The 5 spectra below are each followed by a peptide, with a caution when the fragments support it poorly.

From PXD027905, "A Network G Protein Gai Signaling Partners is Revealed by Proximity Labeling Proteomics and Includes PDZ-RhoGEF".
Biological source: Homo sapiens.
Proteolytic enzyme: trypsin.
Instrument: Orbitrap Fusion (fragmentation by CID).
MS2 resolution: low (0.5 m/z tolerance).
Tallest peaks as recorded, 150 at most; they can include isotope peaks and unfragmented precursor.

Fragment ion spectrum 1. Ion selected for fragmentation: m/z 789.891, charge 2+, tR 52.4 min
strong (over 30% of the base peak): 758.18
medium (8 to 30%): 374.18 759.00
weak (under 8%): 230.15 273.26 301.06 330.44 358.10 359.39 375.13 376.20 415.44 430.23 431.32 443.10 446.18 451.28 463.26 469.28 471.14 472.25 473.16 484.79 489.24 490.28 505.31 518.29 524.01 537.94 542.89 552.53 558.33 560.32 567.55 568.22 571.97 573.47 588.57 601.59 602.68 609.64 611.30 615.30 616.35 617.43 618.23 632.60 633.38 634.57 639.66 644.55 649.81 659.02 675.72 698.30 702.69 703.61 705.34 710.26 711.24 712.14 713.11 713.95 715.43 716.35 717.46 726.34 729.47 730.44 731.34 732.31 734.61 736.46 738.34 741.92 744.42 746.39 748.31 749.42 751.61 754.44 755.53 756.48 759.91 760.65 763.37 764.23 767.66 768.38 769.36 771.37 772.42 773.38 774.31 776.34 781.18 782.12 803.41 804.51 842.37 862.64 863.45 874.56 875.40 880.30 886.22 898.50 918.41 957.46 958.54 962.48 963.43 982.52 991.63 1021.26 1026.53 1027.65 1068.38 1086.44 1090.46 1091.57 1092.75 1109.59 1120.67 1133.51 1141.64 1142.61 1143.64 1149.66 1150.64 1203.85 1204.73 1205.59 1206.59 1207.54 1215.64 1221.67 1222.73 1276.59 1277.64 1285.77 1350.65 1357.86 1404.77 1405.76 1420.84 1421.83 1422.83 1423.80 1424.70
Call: [+229.1629]-AEQM[+15.9949]ASVQN[+0.9840]AQR
Confidence in the match: outside chance, 25%
Precursor neutral mass: 1577.767 Da
Assignments:
758.18	b5-H2O
759.00	b5-H2O iso1
374.18	y3
1205.59	b9
1206.59	b9 iso1
375.13	y3 iso1

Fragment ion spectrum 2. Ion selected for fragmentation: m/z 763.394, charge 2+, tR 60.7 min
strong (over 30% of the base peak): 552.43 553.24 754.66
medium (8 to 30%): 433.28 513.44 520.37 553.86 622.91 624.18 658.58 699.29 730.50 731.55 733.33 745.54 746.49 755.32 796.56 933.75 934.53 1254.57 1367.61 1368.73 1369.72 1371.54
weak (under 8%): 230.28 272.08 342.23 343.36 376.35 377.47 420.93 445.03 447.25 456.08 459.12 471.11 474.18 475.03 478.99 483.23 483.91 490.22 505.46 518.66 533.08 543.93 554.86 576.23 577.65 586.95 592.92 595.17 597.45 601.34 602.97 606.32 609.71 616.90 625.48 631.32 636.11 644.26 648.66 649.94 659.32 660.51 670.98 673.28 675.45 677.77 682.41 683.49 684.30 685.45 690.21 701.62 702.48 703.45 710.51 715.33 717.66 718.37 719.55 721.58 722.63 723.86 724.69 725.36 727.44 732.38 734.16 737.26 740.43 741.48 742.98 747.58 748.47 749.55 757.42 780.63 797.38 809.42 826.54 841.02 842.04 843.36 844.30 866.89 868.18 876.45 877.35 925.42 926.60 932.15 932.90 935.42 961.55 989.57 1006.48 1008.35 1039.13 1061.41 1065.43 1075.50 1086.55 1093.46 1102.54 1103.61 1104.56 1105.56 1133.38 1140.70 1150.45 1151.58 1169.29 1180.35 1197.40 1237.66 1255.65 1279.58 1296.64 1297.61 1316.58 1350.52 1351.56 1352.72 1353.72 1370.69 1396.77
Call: RDNTNEIYSGK[+229.1629]
Confidence in the match: secure, 99%
From protein: Integrin beta-1 (ITGB1, P05556); Organism: Homo sapiens; Precursor neutral mass: 1524.773 Da; Residues whose order the peaks leave open: T4-N5
Assignments:
754.66	precursor-H2O(2+)
730.50	b6
796.56	y5
1254.57	y9
755.32	precursor-NH3(2+)
520.37	y3
1369.72	y10
433.28	y2
1370.69	y10 iso1
683.49	y4
1006.48	b8
272.08	b2
1255.65	y9 iso1
376.35	y1
843.36	b7
1150.45	b10
601.34	b5
989.57	b8-NH3
1237.66	y9-NH3
1140.70	y8
844.30	b7 iso1
797.38	y5 iso1

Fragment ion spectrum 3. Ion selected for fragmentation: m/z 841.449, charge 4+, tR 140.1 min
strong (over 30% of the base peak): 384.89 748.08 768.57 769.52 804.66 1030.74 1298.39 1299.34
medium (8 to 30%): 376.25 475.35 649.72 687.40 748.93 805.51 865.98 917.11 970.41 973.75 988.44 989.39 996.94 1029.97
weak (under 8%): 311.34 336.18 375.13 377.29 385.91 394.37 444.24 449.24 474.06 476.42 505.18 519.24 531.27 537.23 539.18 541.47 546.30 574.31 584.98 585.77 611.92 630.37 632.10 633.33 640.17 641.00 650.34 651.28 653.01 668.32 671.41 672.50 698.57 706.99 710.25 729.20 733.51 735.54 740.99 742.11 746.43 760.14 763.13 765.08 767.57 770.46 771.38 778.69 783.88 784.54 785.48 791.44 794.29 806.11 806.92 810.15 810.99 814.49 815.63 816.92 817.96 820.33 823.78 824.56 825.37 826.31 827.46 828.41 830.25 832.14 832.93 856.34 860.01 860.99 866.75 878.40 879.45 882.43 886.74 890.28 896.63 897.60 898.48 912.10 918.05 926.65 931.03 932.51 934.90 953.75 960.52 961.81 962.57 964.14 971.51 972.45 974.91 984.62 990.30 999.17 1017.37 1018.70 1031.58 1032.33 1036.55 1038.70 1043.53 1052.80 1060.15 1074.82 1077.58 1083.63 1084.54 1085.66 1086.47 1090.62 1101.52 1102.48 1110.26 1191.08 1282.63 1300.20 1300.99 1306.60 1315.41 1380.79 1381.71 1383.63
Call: [+229.1629]-VN[+0.9840]GEVSHVDIDVLPQIIC[+57.0215]C[+57.0215]SEPPVVK[+229.1629]
Confidence in the match: probable, 90%
From protein: Band 4.1-like protein 2 (EPB41L2, O43491); Organism: Homo sapiens; Precursor neutral mass: 3361.767 Da; Residues whose order the peaks leave open: V1-N2, G3-V12, P14-Q15, C18-E21
Assignments:
1298.39	b21(2+)
804.66	b13(2+)
768.57	y5
384.89	y5(2+)
748.08	b12(2+)
769.52	y5 iso1
973.75	b16(2+)
917.11	b15(2+)
1029.97	b17(2+)
376.25	y1
475.35	y2
671.41	y4
672.50	y4 iso1
574.31	y3
476.42	y2 iso1
377.29	y1 iso1
444.24	b2

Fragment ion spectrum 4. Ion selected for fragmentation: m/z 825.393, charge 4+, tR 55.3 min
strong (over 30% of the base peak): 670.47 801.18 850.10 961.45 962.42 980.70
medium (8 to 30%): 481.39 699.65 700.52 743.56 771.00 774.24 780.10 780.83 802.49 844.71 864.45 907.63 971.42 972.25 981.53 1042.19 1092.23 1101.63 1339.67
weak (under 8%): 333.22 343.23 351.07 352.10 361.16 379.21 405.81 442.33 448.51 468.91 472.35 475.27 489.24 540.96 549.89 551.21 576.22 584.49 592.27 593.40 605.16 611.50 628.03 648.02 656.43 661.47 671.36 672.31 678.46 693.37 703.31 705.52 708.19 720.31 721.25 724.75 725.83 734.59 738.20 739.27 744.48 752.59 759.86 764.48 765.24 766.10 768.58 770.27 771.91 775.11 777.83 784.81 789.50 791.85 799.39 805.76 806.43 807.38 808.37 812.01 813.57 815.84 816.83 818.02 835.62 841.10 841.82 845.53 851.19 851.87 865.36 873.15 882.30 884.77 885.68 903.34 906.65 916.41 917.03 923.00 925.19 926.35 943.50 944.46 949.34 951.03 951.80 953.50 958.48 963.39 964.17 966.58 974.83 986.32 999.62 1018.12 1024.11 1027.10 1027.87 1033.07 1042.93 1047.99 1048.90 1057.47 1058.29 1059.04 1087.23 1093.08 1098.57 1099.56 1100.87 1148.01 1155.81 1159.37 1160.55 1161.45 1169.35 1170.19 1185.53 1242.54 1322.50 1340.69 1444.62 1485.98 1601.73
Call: [+229.1629]-LVPRPGSGSSSGSSN[+0.9840]SGSQPGSHPGSQSGSGER
Confidence in the match: probable, 90%
From protein: Mitogen-activated protein kinase kinase kinase kinase 4 (MAP4K4, O95819); Organism: Homo sapiens; Precursor neutral mass: 3297.543 Da; Residues whose order the peaks leave open: L1-V2, P3-S14, G17-Q19, P20-S22, S28-S30, G31-E32
Assignments:
801.18	b15(2+)
961.45	y10
980.70	b19(2+)
670.47	y14(2+)
962.42	y10 iso1
850.10	y18(2+)
780.10	b23(3+)
1092.23	b22-H2O(2+)
844.71	b16(2+)
907.63	y19(2+) or b18-H2O(2+)
864.45	y9
1339.67	y14
743.56	b14(2+)
481.39	y10(2+)
971.42	b19-H2O(2+)
1042.19	b32(3+)
807.38	y8
442.33	b2
720.31	y7
361.16	y3
1340.69	y14 iso1
592.27	y6
1098.57	y11
943.50	y10-H2O
808.37	y8 iso1
721.25	y7 iso1
1099.56	y11 iso1
865.36	y9 iso1

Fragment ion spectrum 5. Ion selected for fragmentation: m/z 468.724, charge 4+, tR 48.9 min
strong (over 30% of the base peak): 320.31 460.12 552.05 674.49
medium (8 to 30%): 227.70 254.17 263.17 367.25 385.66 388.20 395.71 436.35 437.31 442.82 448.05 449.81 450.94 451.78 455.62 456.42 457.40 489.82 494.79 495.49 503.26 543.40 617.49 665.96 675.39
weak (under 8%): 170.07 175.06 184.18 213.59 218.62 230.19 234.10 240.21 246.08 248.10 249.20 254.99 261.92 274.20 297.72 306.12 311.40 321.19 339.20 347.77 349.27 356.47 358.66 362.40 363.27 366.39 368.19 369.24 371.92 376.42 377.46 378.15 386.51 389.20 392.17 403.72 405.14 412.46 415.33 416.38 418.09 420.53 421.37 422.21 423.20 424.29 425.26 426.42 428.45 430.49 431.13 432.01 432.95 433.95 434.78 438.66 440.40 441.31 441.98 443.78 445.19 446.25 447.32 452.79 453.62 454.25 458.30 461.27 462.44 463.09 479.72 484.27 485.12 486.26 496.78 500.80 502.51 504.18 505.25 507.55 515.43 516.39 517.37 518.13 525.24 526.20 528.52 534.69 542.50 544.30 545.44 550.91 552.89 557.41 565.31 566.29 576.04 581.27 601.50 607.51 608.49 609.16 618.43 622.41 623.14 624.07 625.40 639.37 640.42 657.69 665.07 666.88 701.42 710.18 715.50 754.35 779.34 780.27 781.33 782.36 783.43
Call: [+229.1629]-HSANMNFSNHN[+0.9840]NVR
Confidence in the match: favoured, 80%
Alternatives: [+229.1629]-HSANMNFSNHNN[+0.9840]VR [outside chance, 10%]
The fragments leave the site open.
From protein: Erbin (ERBIN, Q96RT1); Organism: Homo sapiens; Precursor neutral mass: 1870.867 Da
Assignments for the first candidate:
674.49	y11(2+)
320.31	b4(2+)
552.05	y9(2+)
617.49	y10(2+)
457.40	b10(3+)
388.20	y3
263.17	b3(2+)
494.79	y8(2+)
367.25	b1
442.82	b6(2+)
503.26	y4
385.66	b5(2+)
227.70	b2(2+)
454.25	b2
639.37	b4
525.24	b3
504.18	y4 iso1
274.20	y2
389.20	y3 iso1
368.19	b1 iso1